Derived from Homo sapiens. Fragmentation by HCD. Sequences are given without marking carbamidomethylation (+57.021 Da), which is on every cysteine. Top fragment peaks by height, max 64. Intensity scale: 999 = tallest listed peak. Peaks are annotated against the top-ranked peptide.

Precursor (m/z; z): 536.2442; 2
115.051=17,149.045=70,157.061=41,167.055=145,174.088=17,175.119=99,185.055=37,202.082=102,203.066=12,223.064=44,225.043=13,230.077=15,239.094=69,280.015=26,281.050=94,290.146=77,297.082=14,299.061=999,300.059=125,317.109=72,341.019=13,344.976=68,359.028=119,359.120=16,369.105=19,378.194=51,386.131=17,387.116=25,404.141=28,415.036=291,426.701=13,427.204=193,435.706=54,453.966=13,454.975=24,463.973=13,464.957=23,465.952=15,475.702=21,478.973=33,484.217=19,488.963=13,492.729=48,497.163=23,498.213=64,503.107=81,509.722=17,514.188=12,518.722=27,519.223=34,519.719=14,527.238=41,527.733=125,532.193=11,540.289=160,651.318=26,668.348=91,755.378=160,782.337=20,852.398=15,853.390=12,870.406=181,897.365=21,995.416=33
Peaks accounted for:
174.088	a2
175.119	y1
185.055	b2-NH3
202.082	b2
290.146	y2
317.109	b3
378.194	y6++
386.131	b4-H2O
387.116	b4-NH3
404.141	b4
426.701	y7-H2O++
427.204	y3
435.706	y7++
484.217	y8-NH3++
492.729	y8++
514.188	b5-H2O
527.238	parent-H2O++
527.733	parent-NH3++
540.289	y4
651.318	y5-NH3
668.348	y5
755.378	y6
782.337	b7
852.398	y7-H2O
870.406	y7
897.365	b8
Possible sequences:
* SNDSQLHDR, 0.99
Mods: none; Molecular formula: C41H66N16O18; Precursor mass error: -0.2 ppm; Bonds covered: 8 of 8; Species: Homo sapiens; Neutral mass: 1070.474 Da; Order not shown by the fragments: none